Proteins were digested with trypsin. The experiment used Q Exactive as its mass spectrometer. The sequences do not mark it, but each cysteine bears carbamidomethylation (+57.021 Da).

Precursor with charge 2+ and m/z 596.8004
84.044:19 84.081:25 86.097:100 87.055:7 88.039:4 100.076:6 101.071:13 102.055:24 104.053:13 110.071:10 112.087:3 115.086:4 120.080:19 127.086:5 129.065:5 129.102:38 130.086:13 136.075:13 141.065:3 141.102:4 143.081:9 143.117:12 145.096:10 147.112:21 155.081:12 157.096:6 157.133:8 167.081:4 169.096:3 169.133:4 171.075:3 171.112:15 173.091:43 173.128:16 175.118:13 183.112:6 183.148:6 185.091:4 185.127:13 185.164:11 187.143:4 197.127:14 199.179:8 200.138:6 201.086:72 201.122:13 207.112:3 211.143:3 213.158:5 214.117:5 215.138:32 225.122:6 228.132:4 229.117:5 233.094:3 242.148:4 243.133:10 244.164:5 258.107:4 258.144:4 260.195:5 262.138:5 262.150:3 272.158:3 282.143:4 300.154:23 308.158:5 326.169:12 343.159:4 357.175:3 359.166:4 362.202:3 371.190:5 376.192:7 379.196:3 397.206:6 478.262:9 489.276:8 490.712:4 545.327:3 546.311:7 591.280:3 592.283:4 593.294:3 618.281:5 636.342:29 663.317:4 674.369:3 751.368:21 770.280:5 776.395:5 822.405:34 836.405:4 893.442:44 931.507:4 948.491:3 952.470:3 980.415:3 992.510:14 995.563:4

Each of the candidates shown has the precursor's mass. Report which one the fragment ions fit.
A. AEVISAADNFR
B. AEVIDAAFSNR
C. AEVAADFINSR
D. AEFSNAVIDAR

(C)

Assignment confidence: 0.99
Explained peaks: y1 at 175.12, y2 at 262.15, y3 at 376.19, y4 at 489.28, y5 at 636.34, y6 at 751.37, y7 at 822.41, y8 at 893.44, y9 at 992.51, b2 at 201.09, b3 at 300.15, b4 at 371.19, y3-NH3 at 359.17, b3-H2O at 282.14, a2 at 173.09, a3 at 272.16, internal AA-CO at 115.09, internal AA at 143.08, internal VA-CO at 143.12, internal VA at 171.11, internal IN-CO at 200.14, internal EV-CO at 201.12, internal IN at 228.13, internal EV at 229.12, internal VAA at 242.15, internal AAD at 258.11, internal VAAD at 357.18, immonium E-H2O at 84.04, immonium L/I at 86.10, immonium N at 87.06, immonium D at 88.04, immonium E at 102.06, immonium R-NH3 at 112.09, immonium F at 120.08